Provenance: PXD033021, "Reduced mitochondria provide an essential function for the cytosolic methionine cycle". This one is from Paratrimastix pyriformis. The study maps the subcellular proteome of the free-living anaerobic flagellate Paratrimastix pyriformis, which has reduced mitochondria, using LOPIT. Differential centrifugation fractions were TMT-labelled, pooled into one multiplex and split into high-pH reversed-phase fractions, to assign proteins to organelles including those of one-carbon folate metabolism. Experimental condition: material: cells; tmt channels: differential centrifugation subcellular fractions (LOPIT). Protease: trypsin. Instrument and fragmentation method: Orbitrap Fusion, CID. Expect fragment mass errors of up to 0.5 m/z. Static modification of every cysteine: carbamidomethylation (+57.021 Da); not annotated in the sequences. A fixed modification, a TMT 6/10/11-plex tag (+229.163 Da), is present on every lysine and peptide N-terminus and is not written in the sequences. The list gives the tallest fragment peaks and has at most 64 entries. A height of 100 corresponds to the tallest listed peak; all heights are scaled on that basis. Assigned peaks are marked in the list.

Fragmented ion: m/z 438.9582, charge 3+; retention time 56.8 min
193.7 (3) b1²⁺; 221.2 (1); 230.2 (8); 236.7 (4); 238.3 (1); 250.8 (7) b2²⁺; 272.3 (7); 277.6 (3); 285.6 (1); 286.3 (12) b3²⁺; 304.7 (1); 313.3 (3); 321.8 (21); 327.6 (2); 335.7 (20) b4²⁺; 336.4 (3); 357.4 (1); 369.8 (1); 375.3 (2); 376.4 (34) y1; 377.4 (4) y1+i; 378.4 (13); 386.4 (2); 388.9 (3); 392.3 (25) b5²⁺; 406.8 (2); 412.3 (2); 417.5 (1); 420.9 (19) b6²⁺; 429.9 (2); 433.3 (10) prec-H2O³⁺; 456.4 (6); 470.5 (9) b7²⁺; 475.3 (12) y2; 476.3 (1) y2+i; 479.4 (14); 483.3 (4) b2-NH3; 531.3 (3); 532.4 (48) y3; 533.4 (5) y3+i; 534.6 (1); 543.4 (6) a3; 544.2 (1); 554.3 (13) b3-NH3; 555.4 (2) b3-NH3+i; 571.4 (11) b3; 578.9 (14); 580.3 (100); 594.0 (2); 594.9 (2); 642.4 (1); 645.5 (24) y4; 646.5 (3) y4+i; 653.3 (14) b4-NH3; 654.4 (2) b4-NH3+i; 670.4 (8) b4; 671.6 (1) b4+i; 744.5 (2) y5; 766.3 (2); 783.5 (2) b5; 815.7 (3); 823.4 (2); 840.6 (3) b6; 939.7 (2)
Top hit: RNAVLGVK
Probability: 99%
Mods: only the fixed ones | Theoretical neutral mass: 1313.8549 Da | Precursor error: -1.6 ppm | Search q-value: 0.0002 | From protein: Acetyl-CoA synthetase (PAPYR_1269, A0ABQ8UX06) | Location: 182-189 | Taxon: Paratrimastix pyriformis | Measured neutral mass: 1313.853 Da | Order taken from the database: none